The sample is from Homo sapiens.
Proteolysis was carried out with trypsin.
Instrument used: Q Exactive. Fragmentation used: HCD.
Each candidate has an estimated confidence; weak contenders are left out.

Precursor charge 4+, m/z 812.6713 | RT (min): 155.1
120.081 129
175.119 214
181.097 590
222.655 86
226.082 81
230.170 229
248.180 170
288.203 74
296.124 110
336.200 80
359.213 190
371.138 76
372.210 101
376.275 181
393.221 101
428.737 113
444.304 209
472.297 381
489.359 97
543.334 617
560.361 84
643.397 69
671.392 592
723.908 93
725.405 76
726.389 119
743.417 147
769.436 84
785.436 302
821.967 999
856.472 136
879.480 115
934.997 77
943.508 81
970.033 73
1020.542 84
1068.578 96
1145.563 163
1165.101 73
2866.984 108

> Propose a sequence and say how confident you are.
- (+229.16)-ELAQNASSDTPM(+15.99)DPVTFIQTLPSDLRR [highly likely]

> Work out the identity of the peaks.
{"y1": 175.119, "y3": 444.304, "y3^2": 222.655, "y6": 743.417, "y6^2": 372.210, "y12^2": 723.908, "y14^2": 821.967, "y15^2": 879.480, "b1": 359.213, "b2": 472.297, "b3": 543.334, "b4": 671.392, "b5": 785.436, "b6": 856.472, "b7": 943.508, "b9": 1145.563, "y6-H2O": 725.405, "y6-NH3": 726.389, "y9-NH3": 1068.578, "a4": 643.397, "immonium F": 120.081, "intact tag": 230.170}

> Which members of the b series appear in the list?
b1, b2, b3, b4, b5, b6, b7 and b9.

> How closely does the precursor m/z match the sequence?
theoretical_mz=812.6671; error=+5.2 ppm.

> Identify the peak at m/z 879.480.
m/z 879.480: y15^2, the last 15 residues (DPVTFIQTLPSDLRR), charge 2+.